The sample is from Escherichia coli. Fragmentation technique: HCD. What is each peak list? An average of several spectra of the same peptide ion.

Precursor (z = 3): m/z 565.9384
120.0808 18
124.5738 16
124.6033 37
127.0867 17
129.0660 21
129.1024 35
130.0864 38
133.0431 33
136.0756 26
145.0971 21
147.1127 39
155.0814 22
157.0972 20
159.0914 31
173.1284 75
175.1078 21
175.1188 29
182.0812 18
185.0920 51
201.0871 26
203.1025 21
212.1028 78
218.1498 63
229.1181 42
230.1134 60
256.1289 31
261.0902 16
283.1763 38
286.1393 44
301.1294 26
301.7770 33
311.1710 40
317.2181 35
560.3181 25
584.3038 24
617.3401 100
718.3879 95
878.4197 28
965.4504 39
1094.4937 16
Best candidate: GATVTTAESC[Carbamidomethyl]TGGWVAK
Probability correct: 99%
Alternatives: none in contention
Mods: carbamidomethylation on C10
Chemical formula: C71H114N20O26S
Share of listed intensity explained: 65%
Species: Escherichia coli
Stretches of unproven order: G1-A2, V4-A7, G13-W14
Fragment matches: 129.0660 [b2+], 129.1024 [y1-H2O+], 130.0864 [y1-NH3+], 133.0431 [immonium C(cam)], 147.1127 [y1+], 159.0914 [immonium W], 175.1078 [int TT-CO], 185.0920 [int TT-H2O], 201.0871 [int AE], 203.1025 [int TT], 212.1028 [b3-H2O+], 218.1498 [y2+], 230.1134 [b3+], 301.1294 [int GGW], 311.1710 [b4-H2O+], 317.2181 [y3+], 560.3181 [y5+], 584.3038 [b7-H2O+], 617.3401 [y6+], 718.3879 [y7+], 878.4197 [y8+], 965.4504 [y9+], 1094.4937 [y10+]